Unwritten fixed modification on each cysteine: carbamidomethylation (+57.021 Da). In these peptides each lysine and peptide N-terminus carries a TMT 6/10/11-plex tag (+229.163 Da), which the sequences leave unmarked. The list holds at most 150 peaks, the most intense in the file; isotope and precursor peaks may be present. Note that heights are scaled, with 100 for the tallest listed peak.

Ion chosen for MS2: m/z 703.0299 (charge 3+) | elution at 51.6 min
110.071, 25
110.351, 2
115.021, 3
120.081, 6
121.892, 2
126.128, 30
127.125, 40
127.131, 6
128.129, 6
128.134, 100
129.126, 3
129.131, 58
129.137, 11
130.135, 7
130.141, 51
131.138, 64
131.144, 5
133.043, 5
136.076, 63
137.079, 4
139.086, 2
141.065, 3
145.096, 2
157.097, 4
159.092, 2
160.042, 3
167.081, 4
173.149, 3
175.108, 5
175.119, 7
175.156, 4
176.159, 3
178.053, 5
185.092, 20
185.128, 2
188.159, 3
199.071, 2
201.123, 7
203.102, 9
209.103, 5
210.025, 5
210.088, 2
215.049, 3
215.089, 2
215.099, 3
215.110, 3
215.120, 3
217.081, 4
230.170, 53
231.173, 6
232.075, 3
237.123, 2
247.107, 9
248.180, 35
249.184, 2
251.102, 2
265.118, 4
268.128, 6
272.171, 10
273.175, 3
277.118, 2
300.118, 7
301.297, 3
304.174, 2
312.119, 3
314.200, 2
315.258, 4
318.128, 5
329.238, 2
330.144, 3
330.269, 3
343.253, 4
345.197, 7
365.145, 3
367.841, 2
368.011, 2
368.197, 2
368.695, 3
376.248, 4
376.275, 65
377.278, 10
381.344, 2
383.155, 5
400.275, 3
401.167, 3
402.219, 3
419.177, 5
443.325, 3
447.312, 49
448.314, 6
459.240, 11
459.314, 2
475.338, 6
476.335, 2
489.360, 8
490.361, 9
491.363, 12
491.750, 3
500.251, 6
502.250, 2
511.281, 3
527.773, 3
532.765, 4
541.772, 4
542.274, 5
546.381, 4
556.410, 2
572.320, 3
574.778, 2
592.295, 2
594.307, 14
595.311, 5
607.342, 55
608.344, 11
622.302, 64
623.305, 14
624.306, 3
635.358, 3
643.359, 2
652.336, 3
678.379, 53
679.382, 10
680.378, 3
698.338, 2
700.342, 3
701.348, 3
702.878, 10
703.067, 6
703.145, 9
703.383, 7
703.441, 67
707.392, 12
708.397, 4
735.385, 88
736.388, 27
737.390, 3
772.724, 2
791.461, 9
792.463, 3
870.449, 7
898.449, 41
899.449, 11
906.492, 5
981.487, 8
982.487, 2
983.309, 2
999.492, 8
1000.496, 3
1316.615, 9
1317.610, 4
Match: DGGYLYTTTDIACAK 99%
Modified residues: only the fixed ones; Elemental formula: C87[13C]8H149N19[15N]2O30S; Calculated monoisotopic mass: 2106.0709 Da; Error: -1.4 ppm; Explained intensity: 74%; Cleavages seen: 13 of 14; Measured neutral mass: 2106.068 Da
Ions assigned: 376.275 y1; 447.312 y2; 607.342 y3; 304.174 y3^2+; 678.379 y4; 791.461 y5; 906.492 y6; 345.197 b1; 402.219 b2; 459.240 b3; 622.302 b4; 735.385 b5; 898.449 b6; 999.492 b7; 1316.615 b10; 981.487 b7-H2O; 594.307 a4; 707.392 a5; 870.449 a6; 175.108 int(TT-CO); 185.092 int(TT-H2O); 185.128 int(IA); 199.071 int(TD-H2O); 203.102 int(TT); 217.081 int(TD); 232.075 int(AC); 237.123 int(YT-CO); 247.107 int(YT-H2O); 265.118 int(YT); 300.118 int(TTD-H2O); 318.128 int(TTD); 419.177 int(TTTD); 133.043 Imm-C(cam); 136.076 Imm-Y; 230.170 whole tag; 126.128 reporter ion; 127.125 reporter ion; 127.131 reporter ion; 128.129 reporter ion; 128.134 reporter ion; 129.126 reporter ion; 129.131 reporter ion; 129.137 reporter ion; 130.135 reporter ion; 130.141 reporter ion; 131.138 reporter ion; 131.144 reporter ion; 137.079 Imm-Y iso1; 231.173 whole tag iso1; 377.278 y1 iso1; 448.314 y2 iso1; 595.311 a4 iso1; 608.344 y3 iso1; 623.305 b4 iso1; 624.306 b4 iso2; 679.382 y4 iso1; 708.397 a5 iso1; 736.388 b5 iso1; 737.390 b5 iso2; 792.463 y5 iso1; 899.449 b6 iso1; 982.487 b7-H2O iso1; 1000.496 b7 iso1; 1317.610 b10 iso1

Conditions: Peptides were produced with trypsin as the protease.